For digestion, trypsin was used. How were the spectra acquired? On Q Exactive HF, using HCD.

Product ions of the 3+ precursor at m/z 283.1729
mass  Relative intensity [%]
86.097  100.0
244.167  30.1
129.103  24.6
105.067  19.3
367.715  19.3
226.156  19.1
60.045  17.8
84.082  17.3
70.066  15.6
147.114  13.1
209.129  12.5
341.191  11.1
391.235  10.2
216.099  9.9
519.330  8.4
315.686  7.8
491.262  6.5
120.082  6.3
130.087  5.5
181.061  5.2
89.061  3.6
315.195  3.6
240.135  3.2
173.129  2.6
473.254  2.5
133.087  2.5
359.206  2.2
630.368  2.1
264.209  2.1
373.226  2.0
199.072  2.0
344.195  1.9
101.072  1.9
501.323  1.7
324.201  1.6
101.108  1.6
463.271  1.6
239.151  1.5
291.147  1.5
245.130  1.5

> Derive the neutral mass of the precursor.
Subtract 1.00728 from the m/z and multiply the result by 3: 846.497 Da.

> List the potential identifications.
LSQKFPK (0.99)

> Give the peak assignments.
86.097 = L/I immonium; 244.167 = y2; 129.103 = y1-H2O; 367.715 = y6++; 226.156 = y2-H2O; 60.045 = S immonium; 84.082 = K-NH3 immonium; 70.066 = P immonium; 147.114 = y1; 391.235 = y3; 216.099 = int. SQ; 519.330 = y4; 315.686 = y5-NH3++; 491.262 = int. SQKF; 120.082 = F immonium; 130.087 = y1-NH3; 173.129 = a2; 359.206 = y6-NH3++; 630.368 = y5-NH3; 373.226 = y3-H2O; 344.195 = int. SQK; 101.072 = Q immonium; 501.323 = y4-H2O; 324.201 = y5++; 101.108 = K immonium; 245.130 = int. FP

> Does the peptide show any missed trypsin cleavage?
The missed-cleavage count is 1, with no cut after K4.